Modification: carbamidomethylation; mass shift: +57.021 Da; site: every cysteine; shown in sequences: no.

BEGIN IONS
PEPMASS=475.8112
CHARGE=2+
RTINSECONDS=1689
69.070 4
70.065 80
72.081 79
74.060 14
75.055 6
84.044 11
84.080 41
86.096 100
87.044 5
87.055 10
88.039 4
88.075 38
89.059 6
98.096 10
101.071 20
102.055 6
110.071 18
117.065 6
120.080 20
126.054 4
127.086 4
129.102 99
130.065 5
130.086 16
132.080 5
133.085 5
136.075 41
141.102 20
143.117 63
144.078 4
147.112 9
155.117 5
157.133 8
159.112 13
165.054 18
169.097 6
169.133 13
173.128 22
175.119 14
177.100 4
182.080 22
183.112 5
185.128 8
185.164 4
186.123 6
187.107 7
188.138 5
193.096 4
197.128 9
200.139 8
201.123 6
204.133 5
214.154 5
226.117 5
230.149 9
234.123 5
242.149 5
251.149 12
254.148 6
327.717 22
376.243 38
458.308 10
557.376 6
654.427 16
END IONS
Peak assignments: 175.12 y1 | 458.31 y4 | 557.38 y5 | 654.43 y6 | 327.72 y6^2 | 376.24 y7^2 | 200.14 b2 | 183.11 b2-17 | 254.15 int(PVG) | 70.07 P immonium | 72.08 V immonium | 84.08 K-17 immonium | 86.10 L/I immonium
Top hit: AKPPVGLLR (75%)
Observed mass: 949.608 Da

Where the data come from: Runs compare knockout and wild-type samples across two acquisition batches. The later batch pairs liver and lung samples from individual knockout and wild-type animals; the earlier batch splits samples into H and L groups. Sample details: genotype: wild type. Enzyme: trypsin. The spectra were recorded with HCD fragmentation.